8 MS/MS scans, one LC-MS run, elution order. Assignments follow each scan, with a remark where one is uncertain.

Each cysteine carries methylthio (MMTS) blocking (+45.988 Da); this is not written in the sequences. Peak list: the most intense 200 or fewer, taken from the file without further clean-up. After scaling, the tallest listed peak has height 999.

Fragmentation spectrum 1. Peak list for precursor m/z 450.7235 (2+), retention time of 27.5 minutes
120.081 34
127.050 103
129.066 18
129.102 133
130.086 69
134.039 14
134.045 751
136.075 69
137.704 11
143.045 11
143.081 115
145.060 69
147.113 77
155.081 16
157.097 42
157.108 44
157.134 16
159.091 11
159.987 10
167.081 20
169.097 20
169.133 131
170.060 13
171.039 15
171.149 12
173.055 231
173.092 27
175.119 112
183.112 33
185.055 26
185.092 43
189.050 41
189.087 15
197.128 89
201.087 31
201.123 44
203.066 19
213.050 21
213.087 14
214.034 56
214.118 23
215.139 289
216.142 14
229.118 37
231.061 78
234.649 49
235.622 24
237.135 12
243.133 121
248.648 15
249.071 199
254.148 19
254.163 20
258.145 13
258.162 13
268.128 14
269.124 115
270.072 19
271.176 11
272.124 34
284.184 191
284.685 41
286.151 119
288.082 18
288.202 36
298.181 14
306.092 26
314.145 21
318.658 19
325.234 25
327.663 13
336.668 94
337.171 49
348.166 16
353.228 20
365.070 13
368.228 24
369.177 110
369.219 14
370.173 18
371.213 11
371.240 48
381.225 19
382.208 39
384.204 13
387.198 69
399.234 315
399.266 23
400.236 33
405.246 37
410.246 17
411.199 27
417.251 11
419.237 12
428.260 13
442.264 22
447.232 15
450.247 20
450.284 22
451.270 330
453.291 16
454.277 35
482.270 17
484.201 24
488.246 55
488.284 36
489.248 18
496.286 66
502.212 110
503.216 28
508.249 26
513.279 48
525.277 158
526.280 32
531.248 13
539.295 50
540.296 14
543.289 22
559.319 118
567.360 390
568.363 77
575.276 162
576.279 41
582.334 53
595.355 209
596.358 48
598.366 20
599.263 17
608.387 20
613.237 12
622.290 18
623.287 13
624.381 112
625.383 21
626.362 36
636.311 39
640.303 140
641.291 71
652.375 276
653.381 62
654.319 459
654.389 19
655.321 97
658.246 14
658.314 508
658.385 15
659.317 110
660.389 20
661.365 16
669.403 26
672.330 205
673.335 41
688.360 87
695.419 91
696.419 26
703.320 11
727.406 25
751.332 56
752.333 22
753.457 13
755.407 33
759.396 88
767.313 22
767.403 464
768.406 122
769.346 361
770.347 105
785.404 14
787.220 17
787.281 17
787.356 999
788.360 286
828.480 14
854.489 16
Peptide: LDPSTPDR
Match confidence: probable
Molecular formula: C37H61N11O15
Fragment annotation:
157.108  y1-H2O
175.119  y1
201.123  a2
229.118  b2
235.622  y4-H2O++
327.663  y6-H2O++
336.668  y6++
337.171  y6++ iso1
370.173  y3-NH3
387.198  y3
488.246  y4
489.248  y4 iso1
575.276  y5
576.279  y5 iso1
654.319  y6-H2O
655.321  y6-H2O iso1
672.330  y6
673.335  y6 iso1
769.346  y7-H2O
770.347  y7-H2O iso1
787.356  y7
788.360  y7 iso1

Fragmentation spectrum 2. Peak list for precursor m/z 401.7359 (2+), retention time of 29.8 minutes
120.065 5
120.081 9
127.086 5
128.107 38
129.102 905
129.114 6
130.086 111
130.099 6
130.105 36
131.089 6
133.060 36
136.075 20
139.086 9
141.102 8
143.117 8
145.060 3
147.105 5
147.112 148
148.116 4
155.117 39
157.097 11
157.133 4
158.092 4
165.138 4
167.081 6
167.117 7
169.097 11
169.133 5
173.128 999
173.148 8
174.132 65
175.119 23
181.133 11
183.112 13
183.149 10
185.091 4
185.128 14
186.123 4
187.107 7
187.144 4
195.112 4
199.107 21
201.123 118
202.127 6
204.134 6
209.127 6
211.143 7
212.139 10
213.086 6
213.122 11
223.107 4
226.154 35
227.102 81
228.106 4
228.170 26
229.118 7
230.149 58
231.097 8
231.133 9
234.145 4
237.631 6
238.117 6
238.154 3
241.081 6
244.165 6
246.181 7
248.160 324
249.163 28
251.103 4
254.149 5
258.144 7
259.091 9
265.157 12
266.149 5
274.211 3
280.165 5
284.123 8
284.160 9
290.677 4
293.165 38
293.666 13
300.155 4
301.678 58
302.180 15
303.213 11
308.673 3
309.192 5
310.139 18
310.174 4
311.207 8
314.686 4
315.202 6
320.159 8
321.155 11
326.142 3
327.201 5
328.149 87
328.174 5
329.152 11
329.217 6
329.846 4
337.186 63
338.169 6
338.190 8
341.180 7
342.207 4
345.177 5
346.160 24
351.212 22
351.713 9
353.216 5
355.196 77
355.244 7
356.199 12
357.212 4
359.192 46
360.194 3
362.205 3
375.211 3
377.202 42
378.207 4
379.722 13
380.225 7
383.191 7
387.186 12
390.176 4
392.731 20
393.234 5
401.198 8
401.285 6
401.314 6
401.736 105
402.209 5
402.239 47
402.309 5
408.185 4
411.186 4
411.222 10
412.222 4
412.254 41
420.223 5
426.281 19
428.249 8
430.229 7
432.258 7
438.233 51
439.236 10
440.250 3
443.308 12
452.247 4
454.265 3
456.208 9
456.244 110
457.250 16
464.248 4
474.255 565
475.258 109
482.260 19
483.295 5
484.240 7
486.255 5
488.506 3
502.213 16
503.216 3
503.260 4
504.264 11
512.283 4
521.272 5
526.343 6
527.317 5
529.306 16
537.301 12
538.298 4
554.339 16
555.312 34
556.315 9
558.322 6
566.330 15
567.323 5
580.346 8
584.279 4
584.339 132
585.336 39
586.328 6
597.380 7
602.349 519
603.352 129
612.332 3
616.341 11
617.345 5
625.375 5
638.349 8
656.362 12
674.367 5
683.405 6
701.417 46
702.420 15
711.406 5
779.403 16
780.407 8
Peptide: no reliable match

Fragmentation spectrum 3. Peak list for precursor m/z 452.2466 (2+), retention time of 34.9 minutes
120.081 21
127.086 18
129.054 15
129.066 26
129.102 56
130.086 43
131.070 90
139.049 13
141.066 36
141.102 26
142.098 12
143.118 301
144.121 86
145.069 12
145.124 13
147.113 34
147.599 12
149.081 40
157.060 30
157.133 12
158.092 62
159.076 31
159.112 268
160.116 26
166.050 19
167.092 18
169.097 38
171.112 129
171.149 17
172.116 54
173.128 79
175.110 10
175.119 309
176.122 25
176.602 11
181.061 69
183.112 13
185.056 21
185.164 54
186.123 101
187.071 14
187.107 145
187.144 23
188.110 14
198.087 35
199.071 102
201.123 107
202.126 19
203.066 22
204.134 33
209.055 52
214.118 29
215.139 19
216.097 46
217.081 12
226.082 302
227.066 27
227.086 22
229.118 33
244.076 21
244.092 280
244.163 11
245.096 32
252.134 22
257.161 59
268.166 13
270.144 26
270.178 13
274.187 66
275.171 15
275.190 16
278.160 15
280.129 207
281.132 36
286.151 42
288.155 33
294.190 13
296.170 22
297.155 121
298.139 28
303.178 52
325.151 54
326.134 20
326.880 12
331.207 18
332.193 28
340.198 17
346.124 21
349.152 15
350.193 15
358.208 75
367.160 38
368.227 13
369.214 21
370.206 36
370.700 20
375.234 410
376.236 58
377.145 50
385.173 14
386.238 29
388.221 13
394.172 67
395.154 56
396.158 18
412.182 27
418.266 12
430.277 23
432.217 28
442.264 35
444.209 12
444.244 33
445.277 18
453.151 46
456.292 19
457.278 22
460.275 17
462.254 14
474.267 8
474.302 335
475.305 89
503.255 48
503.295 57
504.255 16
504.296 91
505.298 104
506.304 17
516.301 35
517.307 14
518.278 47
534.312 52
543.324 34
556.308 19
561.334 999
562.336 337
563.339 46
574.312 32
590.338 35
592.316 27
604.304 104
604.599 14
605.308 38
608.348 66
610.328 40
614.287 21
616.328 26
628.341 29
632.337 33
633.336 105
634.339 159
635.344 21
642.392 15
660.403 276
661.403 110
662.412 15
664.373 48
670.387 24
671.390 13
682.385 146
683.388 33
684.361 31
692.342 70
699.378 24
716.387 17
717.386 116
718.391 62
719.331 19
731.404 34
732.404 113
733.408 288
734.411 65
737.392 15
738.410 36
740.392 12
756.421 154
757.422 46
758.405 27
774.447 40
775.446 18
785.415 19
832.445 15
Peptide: ENVSVTVR
Match confidence: secure
Molecular formula: C37H66N12O14
Fragment annotation:
158.092  y1-NH3
159.112  VS-CO internal
160.116  VS-CO internal iso1
169.097  VS-H2O internal
173.128  VT-CO internal
175.119  y1
176.122  y1 iso1
183.112  VT-H2O internal
186.123  NV-CO internal
187.107  VS internal
188.110  VS internal iso1
201.123  VT internal
202.126  VT internal iso1
214.118  NV internal
216.097  a2
226.082  b2-H2O
227.066  b2-NH3
227.086  b2-H2O iso1
244.092  b2
245.096  b2 iso1
257.161  y2-NH3
270.144  SVT-H2O internal
274.187  y2
275.190  y2 iso1
288.155  SVT internal
325.151  b3-H2O
326.134  b3-NH3
358.208  y3-NH3
375.234  y3
376.236  y3 iso1
412.182  b4-H2O
456.292  y4-H2O
457.278  y4-NH3
474.302  y4
475.305  y4 iso1
543.324  y5-H2O
561.334  y5
562.336  y5 iso1
563.339  y5 iso2
642.392  y6-H2O
660.403  y6
661.403  y6 iso1
662.412  y6 iso2
774.447  y7
775.446  y7 iso1

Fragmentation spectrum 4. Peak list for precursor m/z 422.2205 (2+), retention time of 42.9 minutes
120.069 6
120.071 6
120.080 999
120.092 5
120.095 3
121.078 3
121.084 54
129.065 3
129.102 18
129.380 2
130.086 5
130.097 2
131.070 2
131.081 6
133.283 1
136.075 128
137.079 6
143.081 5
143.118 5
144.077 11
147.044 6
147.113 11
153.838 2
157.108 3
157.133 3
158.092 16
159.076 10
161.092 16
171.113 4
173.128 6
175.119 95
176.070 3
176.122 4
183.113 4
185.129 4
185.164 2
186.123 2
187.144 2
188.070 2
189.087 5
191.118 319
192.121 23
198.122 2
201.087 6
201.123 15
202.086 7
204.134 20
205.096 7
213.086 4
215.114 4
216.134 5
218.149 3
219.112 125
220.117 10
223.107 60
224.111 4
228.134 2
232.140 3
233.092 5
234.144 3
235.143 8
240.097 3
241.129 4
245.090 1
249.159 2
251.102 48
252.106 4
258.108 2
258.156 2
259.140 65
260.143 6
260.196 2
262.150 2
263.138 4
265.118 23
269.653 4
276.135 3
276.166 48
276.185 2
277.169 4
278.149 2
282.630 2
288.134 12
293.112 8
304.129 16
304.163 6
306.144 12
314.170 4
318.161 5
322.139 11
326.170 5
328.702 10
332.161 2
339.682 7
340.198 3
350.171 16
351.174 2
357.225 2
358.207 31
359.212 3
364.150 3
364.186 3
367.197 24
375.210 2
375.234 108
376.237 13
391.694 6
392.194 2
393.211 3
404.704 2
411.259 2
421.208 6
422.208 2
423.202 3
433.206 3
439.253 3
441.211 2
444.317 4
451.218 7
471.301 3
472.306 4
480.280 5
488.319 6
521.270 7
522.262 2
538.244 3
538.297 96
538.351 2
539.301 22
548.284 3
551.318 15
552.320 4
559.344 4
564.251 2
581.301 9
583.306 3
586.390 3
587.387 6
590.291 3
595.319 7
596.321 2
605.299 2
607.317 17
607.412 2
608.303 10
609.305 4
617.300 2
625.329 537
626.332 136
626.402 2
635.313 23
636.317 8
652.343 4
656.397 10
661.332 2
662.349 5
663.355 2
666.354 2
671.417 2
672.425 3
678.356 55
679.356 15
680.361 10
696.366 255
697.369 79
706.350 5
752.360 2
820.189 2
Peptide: FASYVTR
Match confidence: secure
Molecular formula: C39H58N10O11; Organism: Marchantia polymorpha
Fragment annotation:
120.080  F immonium
131.081  AS-CO internal
136.075  Y immonium
137.079  Y immonium iso1
157.108  y1-H2O
158.092  y1-NH3
159.076  AS internal
173.128  VT-CO internal
175.119  y1
176.122  y1 iso1
183.113  VT-H2O internal
191.118  a2
192.121  a2 iso1
201.123  VT internal
219.112  b2
220.117  b2 iso1
223.107  SY-CO internal
224.111  SY-CO internal iso1
233.092  SY-H2O internal
235.143  YV-CO internal
251.102  SY internal
252.106  SY internal iso1
258.156  y2-H2O
259.140  y2-NH3
260.143  y2-NH3 iso1
263.138  YV internal
269.653  y4++
276.166  y2
277.169  y2 iso1
278.149  a3
288.134  b3-H2O
304.129  ASY-H2O internal
304.163  y5-H2O++
306.144  b3
322.139  ASY internal
332.161  SYV-H2O internal
339.682  y6-H2O++
350.171  SYV internal
351.174  SYV internal iso1
357.225  y3-H2O
358.207  y3-NH3
359.212  y3-NH3 iso1
364.186  YVT internal
375.234  y3
376.237  y3 iso1
421.208  ASYV internal
422.208  ASYV internal iso1
451.218  SYVT internal
521.270  y4-NH3
538.297  y4
539.301  y4 iso1
607.317  y5-H2O
608.303  y5-NH3
609.305  y5-NH3 iso1
625.329  y5
626.332  y5 iso1
678.356  y6-H2O
679.356  y6-H2O iso1
680.361  y6-H2O iso2
696.366  y6
697.369  y6 iso1

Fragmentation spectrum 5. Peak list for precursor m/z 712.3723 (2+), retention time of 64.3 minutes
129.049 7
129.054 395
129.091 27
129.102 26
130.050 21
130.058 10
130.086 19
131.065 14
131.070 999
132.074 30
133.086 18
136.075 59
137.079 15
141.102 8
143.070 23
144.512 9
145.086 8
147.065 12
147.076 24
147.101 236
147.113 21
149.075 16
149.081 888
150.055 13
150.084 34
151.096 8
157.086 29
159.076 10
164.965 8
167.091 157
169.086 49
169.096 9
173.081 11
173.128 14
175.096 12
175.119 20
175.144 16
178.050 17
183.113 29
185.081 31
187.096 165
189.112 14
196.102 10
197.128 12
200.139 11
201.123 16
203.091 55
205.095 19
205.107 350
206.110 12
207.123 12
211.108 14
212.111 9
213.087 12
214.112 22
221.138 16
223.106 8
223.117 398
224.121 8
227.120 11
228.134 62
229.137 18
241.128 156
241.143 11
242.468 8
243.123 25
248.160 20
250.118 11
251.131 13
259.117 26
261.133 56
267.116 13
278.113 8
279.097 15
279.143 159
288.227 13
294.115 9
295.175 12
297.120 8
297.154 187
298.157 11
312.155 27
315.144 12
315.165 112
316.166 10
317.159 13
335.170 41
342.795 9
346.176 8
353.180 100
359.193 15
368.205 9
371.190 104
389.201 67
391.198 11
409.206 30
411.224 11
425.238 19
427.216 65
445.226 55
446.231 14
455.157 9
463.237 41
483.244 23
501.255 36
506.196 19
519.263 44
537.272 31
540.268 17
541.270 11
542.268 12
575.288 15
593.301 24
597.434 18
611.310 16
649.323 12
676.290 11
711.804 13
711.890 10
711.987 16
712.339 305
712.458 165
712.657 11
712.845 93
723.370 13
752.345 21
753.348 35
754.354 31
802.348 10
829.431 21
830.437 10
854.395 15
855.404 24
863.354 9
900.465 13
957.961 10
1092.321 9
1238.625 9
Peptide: none found

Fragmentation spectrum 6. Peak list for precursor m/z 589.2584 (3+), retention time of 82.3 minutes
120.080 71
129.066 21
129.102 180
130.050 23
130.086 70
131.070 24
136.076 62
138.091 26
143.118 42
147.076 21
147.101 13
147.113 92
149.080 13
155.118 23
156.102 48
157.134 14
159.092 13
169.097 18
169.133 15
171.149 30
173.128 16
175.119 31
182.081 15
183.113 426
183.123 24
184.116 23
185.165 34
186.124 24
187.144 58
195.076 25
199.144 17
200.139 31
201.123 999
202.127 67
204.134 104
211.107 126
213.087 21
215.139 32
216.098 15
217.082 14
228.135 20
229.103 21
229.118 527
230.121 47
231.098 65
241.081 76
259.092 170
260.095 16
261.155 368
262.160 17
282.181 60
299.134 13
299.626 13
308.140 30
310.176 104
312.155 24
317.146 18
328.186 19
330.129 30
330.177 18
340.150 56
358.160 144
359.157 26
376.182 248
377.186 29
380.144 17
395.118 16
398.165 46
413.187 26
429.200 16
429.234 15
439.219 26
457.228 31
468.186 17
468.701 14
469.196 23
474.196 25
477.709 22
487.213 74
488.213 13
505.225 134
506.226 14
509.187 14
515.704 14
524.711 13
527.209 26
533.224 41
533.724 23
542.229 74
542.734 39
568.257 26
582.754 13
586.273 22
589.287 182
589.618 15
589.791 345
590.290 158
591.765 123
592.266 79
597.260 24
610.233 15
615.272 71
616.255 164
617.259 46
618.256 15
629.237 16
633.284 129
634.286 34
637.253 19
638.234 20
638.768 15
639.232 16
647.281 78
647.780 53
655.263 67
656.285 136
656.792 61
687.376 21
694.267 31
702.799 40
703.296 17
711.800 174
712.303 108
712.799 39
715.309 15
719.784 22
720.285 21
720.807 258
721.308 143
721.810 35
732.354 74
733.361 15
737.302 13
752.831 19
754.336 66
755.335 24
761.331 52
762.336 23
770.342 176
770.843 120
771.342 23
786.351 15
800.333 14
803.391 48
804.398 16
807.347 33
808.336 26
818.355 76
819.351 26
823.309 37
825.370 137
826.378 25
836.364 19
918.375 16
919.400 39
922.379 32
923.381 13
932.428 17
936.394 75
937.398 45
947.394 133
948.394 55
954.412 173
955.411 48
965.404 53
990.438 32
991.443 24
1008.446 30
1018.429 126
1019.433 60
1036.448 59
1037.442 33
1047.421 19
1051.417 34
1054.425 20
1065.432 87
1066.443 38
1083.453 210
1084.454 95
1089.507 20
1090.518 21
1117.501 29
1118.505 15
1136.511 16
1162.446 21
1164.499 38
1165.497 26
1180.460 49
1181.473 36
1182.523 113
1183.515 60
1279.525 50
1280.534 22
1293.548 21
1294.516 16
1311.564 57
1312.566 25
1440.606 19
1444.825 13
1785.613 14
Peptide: none found

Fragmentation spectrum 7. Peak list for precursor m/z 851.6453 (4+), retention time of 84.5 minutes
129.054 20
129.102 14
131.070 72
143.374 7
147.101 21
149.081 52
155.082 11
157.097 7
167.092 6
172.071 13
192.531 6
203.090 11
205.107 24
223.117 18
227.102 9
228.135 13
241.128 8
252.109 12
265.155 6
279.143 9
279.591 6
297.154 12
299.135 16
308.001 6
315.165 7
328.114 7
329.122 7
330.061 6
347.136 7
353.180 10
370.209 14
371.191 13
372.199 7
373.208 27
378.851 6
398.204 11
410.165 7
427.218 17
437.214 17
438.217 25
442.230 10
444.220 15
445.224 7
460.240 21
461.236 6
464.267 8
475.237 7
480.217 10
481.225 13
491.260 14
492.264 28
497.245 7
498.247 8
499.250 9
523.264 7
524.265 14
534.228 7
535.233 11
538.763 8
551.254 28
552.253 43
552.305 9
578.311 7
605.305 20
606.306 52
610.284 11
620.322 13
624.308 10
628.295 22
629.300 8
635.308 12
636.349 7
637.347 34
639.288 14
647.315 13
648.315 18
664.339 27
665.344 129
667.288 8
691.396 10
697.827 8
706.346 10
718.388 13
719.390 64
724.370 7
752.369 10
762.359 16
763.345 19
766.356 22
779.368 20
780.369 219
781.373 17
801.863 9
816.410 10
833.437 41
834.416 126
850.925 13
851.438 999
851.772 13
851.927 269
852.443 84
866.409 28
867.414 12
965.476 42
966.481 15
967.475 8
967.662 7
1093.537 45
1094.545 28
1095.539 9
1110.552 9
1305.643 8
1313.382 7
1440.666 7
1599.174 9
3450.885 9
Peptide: none found

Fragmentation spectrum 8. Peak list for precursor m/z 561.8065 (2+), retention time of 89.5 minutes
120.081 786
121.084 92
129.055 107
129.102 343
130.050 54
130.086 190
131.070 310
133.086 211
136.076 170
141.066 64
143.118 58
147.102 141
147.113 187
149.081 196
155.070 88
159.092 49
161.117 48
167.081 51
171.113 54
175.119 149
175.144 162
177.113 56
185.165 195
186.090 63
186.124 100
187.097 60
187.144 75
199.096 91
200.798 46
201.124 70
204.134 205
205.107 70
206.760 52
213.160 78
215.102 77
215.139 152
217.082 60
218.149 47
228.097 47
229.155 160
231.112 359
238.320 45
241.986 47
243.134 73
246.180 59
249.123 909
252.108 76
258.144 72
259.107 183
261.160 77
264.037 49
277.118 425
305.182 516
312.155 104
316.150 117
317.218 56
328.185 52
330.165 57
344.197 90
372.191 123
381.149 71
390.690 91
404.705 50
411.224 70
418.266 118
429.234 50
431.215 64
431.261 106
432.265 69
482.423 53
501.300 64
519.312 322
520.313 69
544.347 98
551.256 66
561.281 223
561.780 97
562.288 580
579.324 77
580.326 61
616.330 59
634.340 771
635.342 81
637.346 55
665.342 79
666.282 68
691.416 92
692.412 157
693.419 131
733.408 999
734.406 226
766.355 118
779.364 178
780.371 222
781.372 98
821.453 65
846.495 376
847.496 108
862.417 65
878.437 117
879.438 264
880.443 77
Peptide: unassigned

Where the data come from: Sample organism: Marchantia polymorpha. The protein sample was treated with trypsin for digestion. Instrument: Orbitrap Exploris 480; fragmentation: HCD.